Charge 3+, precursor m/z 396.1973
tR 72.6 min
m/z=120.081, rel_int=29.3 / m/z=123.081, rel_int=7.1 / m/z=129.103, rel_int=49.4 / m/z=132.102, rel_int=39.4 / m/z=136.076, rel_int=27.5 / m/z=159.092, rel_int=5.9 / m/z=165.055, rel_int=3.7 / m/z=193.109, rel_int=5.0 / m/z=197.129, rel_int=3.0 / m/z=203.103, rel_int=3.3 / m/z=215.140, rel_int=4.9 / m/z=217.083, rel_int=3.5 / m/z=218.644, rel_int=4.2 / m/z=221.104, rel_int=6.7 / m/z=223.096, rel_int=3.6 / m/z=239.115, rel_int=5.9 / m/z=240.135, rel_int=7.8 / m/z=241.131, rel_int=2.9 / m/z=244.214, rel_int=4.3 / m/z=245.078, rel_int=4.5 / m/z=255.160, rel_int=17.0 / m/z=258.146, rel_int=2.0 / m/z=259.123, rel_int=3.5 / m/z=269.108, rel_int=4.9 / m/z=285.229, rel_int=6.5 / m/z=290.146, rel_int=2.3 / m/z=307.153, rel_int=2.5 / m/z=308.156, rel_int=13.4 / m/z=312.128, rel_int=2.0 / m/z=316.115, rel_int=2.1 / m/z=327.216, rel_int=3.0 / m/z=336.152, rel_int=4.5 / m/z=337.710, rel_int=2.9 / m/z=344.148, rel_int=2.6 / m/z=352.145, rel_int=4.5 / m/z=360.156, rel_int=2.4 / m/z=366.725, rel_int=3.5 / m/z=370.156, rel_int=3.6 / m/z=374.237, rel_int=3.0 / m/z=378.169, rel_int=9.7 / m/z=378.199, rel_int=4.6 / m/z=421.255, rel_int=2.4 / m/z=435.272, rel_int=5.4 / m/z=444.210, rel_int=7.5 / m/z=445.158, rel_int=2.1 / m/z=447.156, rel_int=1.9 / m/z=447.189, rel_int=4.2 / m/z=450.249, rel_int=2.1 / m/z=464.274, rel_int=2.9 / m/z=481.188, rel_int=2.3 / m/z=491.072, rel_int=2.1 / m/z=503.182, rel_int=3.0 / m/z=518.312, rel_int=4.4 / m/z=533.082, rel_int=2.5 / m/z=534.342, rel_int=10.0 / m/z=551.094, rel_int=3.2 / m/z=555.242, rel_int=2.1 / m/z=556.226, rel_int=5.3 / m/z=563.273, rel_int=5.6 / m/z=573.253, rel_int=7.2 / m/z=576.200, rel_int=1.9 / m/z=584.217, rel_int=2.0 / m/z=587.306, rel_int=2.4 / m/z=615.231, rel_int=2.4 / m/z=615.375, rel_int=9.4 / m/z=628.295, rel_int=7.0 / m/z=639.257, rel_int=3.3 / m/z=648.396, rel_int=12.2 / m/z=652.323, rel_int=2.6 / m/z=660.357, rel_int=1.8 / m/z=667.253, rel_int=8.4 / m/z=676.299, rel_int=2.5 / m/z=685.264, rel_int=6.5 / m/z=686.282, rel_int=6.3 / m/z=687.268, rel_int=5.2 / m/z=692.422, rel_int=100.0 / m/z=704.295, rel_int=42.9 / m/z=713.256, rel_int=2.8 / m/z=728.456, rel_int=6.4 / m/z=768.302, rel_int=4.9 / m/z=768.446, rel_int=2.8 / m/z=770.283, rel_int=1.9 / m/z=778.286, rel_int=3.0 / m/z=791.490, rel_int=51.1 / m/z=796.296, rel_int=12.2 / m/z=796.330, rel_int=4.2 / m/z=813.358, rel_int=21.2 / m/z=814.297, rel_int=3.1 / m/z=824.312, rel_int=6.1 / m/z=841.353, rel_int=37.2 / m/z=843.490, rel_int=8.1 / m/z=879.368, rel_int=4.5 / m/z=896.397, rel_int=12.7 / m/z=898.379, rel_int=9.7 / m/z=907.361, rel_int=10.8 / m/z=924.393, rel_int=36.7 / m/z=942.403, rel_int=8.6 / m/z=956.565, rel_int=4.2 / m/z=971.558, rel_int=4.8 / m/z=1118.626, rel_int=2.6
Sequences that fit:
1) KEADEMHTLL - 0.99
Elemental formula: C50H83N13O18S; Calculated monoisotopic mass: 1185.5700 Da; Mass error: +0.1 ppm; Share of listed intensity explained: 28%; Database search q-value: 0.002; Order not shown by the fragments: K1-E2, A3-D4
Fragment annotation: b6 (704.30), y1 (132.10), b7 (841.35), b8-H2O (924.39), a7 (813.36), b8 (942.40), b2-H2O (240.14), b4 (444.21), b5 (573.25), b6-H2O (686.28), b5-NH3 (556.23), b6-NH3 (687.27), internal MHT-H2O (352.15), internal MHT (370.16), a6 (676.30), internal EAD (316.12), b5-H2O (555.24), internal EADE (445.16), b2 (258.15), internal ADEM (447.16)

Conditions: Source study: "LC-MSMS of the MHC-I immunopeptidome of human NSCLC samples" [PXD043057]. Biological source: Homo sapiens. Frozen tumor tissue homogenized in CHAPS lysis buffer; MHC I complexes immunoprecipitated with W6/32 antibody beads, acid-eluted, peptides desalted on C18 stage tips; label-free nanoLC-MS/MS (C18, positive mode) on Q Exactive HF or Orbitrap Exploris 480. Sample conditions: material: lung tumor tissue; clinical group: non-small cell lung carcinoma; extract: MHC class I immunoprecipitation (W6/32), eluted peptides. Digestion enzyme: none used.